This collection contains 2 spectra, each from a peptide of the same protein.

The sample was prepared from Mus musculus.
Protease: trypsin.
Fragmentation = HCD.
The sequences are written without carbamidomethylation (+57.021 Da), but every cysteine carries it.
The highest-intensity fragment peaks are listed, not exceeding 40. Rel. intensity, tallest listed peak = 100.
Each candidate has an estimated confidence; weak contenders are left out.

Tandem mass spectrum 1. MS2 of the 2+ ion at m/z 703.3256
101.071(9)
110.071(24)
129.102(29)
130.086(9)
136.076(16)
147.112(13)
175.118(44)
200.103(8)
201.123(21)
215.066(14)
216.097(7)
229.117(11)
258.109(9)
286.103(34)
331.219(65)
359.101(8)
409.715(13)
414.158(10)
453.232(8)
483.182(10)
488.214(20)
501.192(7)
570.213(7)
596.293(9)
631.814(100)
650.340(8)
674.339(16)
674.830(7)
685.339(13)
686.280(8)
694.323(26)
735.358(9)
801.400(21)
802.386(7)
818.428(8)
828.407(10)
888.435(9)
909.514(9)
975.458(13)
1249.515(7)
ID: [Formyl]-DAAQSSPAFGDRR
Assignment confidence: 90%
Fragment assignments:
175.118 → y1
331.219 → y2
650.340 → y5
818.428 → y7
409.715 → y7^2+
453.232 → y8^2+
596.293 → y11^2+
631.814 → y12^2+
215.066 → b2
286.103 → b3
414.158 → b4
501.192 → b5
801.400 → y7-NH3
888.435 → y8-NH3
975.458 → y9-NH3
483.182 → b5-H2O
570.213 → b6-H2O
258.109 → a3
694.323 → precursor-H2O^2+
200.103 → AQ internal
216.097 → QS internal
488.214 → PAFGD internal
101.071 → immonium Q

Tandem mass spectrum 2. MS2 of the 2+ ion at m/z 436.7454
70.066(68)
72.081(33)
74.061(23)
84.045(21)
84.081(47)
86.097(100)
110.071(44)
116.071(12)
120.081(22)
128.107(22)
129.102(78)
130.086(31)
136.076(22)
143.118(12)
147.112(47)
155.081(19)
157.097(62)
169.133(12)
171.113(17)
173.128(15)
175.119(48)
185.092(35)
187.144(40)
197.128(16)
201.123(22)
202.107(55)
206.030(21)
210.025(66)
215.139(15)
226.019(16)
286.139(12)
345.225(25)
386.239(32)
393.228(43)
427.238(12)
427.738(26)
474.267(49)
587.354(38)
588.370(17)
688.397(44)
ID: SPTIEAVR
Assignment confidence: 99%
Fragment assignments:
175.119 → y1
345.225 → y3
474.267 → y4
587.354 → y5
688.397 → y6
393.228 → y7^2+
185.092 → b2
286.139 → b3
157.097 → a2
427.738 → precursor-H2O^2+
143.118 → AV-CO internal
171.113 → AV internal
187.144 → TI-CO internal
197.128 → TI-H2O internal
215.139 → TI internal
70.066 → immonium P
72.081 → immonium V
74.061 → immonium T
84.045 → immonium E-H2O
86.097 → immonium L/I

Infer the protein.
Delta-aminolevulinic acid dehydratase (Alad, P10518).

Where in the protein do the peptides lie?
SPTIEAVR (99-106), DAAQSSPAFGDRR (210-222).

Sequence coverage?
The sequence coverage is 21 of 330 residues, equal to 6%.